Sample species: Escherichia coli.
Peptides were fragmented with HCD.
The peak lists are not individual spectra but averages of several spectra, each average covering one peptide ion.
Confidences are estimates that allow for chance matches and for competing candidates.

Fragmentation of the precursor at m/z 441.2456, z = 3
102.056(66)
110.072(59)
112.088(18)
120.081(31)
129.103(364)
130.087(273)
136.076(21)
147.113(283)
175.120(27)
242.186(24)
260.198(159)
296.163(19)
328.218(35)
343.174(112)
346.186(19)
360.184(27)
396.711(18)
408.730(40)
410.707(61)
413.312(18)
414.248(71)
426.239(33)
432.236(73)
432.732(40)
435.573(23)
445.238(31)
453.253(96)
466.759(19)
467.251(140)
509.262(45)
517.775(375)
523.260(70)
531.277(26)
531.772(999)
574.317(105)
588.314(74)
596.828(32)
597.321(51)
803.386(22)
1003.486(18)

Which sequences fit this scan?
RYNRETLEIK [99%]

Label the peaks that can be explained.
102.056 is immonium E; 112.088 is immonium R-17; 129.103 is y1-18; 130.087 is y1-17; 136.076 is immonium Y; 147.113 is y1; 242.186 is y2-18; 260.198 is y2; 360.184 is b5(2+); 410.707 is b6(2+); 435.573 is parent-17(3+); 467.251 is b7(2+); 523.260 is b8-17(2+); 531.772 is b8(2+); 574.317 is y9-18(2+); 588.314 is b9(2+); 803.386 is b6-17

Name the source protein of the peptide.
UvrABC system protein A (uvrA, P0A698), residues 770 to 779.